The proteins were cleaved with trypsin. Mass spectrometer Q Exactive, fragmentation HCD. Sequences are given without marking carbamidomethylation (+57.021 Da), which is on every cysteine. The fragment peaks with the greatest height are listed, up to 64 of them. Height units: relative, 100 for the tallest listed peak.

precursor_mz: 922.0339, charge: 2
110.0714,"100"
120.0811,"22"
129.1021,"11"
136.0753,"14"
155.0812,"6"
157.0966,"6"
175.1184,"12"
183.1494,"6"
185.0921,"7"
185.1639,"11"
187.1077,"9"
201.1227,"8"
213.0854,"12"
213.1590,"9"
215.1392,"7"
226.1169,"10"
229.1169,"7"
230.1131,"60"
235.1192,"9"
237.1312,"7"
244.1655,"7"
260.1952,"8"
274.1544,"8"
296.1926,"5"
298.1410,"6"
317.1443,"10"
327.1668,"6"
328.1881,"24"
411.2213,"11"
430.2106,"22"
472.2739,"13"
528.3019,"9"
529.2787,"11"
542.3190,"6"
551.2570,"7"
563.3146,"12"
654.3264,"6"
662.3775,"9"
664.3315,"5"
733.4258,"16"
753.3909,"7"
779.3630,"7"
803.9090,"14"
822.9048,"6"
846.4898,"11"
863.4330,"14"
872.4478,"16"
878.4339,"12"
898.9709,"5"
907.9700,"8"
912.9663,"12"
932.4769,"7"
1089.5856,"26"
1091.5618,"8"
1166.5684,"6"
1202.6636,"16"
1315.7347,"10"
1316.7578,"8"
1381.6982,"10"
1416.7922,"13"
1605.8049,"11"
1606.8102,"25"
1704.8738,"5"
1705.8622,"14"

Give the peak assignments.
175.1184  y1 +R
563.3146  y5
662.3775  y6 +V
733.4258  y7 +A
846.4898  y8 +L
1089.5856  y10 +NE
1202.6636  y11 +L
1315.7347  y12 +L
1416.7922  y13 +T
213.1590  b2 +VL
328.1881  b3 +D
528.3019  b5 +VT
185.1639  a2

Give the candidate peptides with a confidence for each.
VLDVTLLNELAVSSLTR
Match confidence: firm, 99%

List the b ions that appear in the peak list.
b2, b3 and b5.

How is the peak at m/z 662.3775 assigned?
m/z 662.3775 corresponds to y6, i.e. the last 6 residues (VSSLTR), charge 1+.

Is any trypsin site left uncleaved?
No.

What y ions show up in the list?
y1, y5, y6, y7, y8, y10, y11, y12 and y13.